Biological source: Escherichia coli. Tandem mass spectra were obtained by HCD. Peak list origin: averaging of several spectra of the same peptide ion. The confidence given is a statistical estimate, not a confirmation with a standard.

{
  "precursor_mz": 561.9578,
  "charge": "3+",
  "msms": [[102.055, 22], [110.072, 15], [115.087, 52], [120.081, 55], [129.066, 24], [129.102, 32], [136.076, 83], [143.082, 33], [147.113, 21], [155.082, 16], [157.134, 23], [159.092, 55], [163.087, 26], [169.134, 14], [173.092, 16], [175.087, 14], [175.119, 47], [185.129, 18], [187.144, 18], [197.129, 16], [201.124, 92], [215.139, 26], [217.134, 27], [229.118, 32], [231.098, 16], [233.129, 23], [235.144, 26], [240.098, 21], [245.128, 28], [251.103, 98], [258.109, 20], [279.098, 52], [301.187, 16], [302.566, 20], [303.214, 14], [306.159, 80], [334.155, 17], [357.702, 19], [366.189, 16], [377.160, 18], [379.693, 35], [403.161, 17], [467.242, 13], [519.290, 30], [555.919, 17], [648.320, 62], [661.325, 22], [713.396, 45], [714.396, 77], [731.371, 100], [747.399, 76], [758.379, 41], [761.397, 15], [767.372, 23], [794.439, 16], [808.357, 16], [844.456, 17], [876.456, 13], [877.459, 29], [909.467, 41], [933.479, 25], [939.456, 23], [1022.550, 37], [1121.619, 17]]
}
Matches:
#1 AAEQYVIDEYNKLK - 90%
PTMs: none; Calculated monoisotopic mass: 1682.8516 Da; Backbone bonds with an ion: 6 of 13; Source protein: Formate dehydrogenase H (fdhF, P07658)
Peak identities: 102.055 (imm E), 115.087 (a2), 129.102 (y1-H2O), 136.076 (imm Y), 143.082 (b2), 147.113 (y1), 758.379 (b7-NH3), 794.439 (y6), 909.467 (y7), 1022.550 (y8), 1121.619 (y9)